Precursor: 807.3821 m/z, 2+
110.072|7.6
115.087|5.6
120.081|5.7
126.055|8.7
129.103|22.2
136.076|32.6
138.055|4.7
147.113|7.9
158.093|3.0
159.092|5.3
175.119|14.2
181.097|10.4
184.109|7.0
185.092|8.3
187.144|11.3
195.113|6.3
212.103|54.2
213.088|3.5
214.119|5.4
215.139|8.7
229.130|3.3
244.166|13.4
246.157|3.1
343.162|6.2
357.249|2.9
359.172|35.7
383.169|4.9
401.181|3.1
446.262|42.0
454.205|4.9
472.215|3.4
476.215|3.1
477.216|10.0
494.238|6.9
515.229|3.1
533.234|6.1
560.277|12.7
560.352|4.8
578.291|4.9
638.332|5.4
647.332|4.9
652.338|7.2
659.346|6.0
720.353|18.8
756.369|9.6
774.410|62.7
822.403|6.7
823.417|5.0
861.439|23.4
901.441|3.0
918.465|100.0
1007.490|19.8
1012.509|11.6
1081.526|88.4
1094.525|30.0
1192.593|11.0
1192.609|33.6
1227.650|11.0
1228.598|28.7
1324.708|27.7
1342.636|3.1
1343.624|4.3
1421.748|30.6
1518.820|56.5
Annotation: Imm-F = 120.081, Imm-Y = 136.076, y1-NH3 = 158.093, y1 = 175.119, int. PN-CO = 184.109, int. SP = 185.092, int. PN = 212.103, int. VN = 214.119, int. PNF = 359.172, b5-H2O = 515.229, b5 = 533.234, y5-H2O = 560.277, y5 = 578.291, y6-H2O = 659.346, y13^2+ = 720.353, y7 = 774.410, y8 = 861.439, y9-NH3 = 901.441, y9 = 918.465, y10 = 1081.526, y11 = 1228.598, y12 = 1342.636
Matches:
1. SSPNFYGSPVNTSTR - 99%
Mods: none; Elemental formula: C69H104N20O25; Theoretical neutral mass: 1612.7481 Da; Matched intensity: 52%; Protein: non-specific serine/threonine protein kinase (10C8.160, Q587H5); Residues: 207-221; Organism: Trypanosoma brucei; Precursor neutral mass: 1612.750 Da; Residues the ladder does not order: P9-V10, N11-T14

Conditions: This one is from Trypanosoma brucei. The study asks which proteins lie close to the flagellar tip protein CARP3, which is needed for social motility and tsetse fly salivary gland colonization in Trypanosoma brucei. The sample: material: cells; time: bloodstream form. Digestion: trypsin. Acquisition instrument: Q Exactive. Peaks come from MaxQuant's processed lists, in which most multiply charged fragments are given as 1+.